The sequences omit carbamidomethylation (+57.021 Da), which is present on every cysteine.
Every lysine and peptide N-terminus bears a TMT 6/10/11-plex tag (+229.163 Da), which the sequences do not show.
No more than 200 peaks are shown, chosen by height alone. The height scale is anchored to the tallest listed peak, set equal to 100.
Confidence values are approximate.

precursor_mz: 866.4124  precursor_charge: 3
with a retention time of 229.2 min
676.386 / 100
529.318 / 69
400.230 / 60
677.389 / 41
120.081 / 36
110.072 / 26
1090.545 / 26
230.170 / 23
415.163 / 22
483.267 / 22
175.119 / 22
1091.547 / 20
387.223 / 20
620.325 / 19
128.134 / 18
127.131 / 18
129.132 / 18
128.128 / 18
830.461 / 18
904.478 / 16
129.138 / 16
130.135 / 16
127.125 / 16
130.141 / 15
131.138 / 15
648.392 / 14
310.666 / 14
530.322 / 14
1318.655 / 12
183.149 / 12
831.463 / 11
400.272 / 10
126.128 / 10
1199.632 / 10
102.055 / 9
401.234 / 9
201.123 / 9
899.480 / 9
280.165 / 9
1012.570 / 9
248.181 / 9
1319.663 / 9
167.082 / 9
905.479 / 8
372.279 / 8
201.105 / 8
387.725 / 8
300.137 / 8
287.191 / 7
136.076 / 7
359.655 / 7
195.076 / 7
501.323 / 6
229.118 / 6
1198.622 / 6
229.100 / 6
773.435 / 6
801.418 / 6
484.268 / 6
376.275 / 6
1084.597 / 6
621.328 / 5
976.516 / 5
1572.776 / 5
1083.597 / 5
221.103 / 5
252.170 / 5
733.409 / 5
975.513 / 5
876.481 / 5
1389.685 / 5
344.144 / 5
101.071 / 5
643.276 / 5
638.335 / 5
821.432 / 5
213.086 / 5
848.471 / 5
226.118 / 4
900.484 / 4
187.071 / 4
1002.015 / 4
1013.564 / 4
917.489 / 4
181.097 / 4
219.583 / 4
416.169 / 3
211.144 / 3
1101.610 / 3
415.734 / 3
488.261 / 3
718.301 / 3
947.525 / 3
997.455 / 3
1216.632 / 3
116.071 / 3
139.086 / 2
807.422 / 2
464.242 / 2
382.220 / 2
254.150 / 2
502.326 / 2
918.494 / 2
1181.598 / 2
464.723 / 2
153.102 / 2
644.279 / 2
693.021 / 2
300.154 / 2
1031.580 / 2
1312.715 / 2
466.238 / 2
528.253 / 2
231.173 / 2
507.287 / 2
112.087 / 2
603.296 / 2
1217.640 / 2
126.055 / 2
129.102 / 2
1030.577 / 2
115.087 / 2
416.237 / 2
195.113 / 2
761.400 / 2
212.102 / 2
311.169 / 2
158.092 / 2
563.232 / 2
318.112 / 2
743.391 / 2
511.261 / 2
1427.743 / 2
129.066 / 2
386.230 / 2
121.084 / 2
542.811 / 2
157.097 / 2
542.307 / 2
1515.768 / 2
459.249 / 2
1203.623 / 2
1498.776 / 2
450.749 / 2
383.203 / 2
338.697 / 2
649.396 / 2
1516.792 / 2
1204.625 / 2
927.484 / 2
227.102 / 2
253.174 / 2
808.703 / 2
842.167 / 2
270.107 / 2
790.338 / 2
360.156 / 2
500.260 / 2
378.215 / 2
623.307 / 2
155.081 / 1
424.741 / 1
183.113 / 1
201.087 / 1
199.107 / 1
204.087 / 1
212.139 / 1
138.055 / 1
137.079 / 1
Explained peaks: [(175.12, "y1"), (400.23, "y3"), (718.30, "y5"), (359.66, "y5^2"), (464.72, "y7^2"), (287.19, "b1"), (400.27, "b2"), (529.32, "b3"), (676.39, "b4"), (773.44, "b5"), (904.48, "b6"), (975.51, "b7"), (1090.55, "b8"), (1203.62, "b9"), (1318.66, "b10"), (1389.69, "b11"), (158.09, "y1-NH3"), (382.22, "y3-H2O"), (383.20, "y3-NH3"), (483.27, "y4-H3PO4"), (563.23, "y4-H2O"), (620.33, "y5-H3PO4"), (310.67, "y5-H3PO4^2"), (733.41, "y6-H3PO4"), (830.46, "y7-H3PO4"), (415.73, "y7-H3PO4^2"), (997.46, "y8-H3PO4"), (372.28, "a2"), (501.32, "a3"), (648.39, "a4"), (876.48, "a6"), (947.53, "a7"), (183.15, "internal PI-CO"), (187.07, "internal AD"), (201.11, "internal PM-CO"), (201.12, "internal DL-CO"), (211.14, "internal PI"), (226.12, "internal PQ"), (229.10, "internal PM"), (229.12, "internal DL"), (300.14, "internal PMA"), (300.15, "internal ADL"), (318.11, "internal MAD"), (344.14, "internal DLD"), (415.16, "internal PMAD"), (643.28, "internal PMADLD"), (101.07, "Imm-Q"), (102.06, "Imm-E"), (110.07, "Imm-H"), (112.09, "Imm-R-NH3"), (120.08, "Imm-F"), (230.17, "intact tag"), (126.13, "reporter ion"), (127.13, "reporter ion"), (127.13, "reporter ion"), (128.13, "reporter ion"), (128.13, "reporter ion"), (129.13, "reporter ion"), (129.14, "reporter ion"), (130.14, "reporter ion"), (130.14, "reporter ion"), (131.14, "reporter ion"), (121.08, "Imm-F isotope"), (231.17, "intact tag isotope"), (311.17, "y5-H3PO4^2 isotope"), (360.16, "y5^2 isotope"), (401.23, "y3 isotope"), (416.17, "internal PMAD isotope"), (416.24, "y7-H3PO4^2 isotope"), (484.27, "y4-H3PO4 isotope"), (502.33, "a3 isotope"), (530.32, "b3 isotope"), (621.33, "y5-H3PO4 isotope"), (644.28, "internal PMADLD isotope"), (649.40, "a4 isotope"), (677.39, "b4 isotope"), (831.46, "y7-H3PO4 isotope"), (905.48, "b6 isotope"), (976.52, "b7 isotope"), (1091.55, "b8 isotope"), (1204.63, "b9 isotope"), (1319.66, "b10 isotope")]
Peptide call: GIEFPMADLDALS(ph)PIHT(ph)PQR, probability 99%
Precursor mass error: +5.9 ppm; Observed mass: 2596.215 Da

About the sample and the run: Sample: Mus musculus. Protein cleavage by trypsin. The fragments were produced by HCD.